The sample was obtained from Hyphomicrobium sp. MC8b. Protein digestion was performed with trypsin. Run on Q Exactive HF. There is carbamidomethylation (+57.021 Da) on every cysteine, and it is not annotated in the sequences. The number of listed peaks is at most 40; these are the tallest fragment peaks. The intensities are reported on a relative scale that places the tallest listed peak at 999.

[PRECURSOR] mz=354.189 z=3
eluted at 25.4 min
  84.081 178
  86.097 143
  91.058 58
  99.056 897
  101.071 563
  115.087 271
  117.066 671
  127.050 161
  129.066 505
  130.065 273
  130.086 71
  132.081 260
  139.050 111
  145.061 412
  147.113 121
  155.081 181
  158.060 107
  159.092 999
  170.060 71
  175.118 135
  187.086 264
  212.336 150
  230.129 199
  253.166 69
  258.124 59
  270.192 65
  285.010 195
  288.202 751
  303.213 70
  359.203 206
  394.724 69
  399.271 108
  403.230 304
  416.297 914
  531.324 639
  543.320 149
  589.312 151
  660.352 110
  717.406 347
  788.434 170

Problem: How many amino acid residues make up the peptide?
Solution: 10 residues in total.

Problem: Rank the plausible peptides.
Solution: GSGAAWDLRK, 99%

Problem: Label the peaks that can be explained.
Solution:
  147.11 y1
  303.21 y2
  416.30 y3
  531.32 y4
  717.41 y5
  359.20 y5²⁺
  788.43 y6
  394.72 y6²⁺
  145.06 b2
  130.09 y1-NH3
  399.27 y3-NH3
  127.05 b2-H2O
  117.07 a2
  101.07 int GA-CO
  129.07 int GA
  230.13 int AW-CO
  258.12 int AW
  270.19 int LR
  84.08 imm K-NH3
  86.10 imm L/I
  159.09 imm W

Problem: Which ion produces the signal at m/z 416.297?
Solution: The ion at m/z 416.297 is y3, corresponding to the last 3 residues (LRK), charge 1+.

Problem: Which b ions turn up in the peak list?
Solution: b2.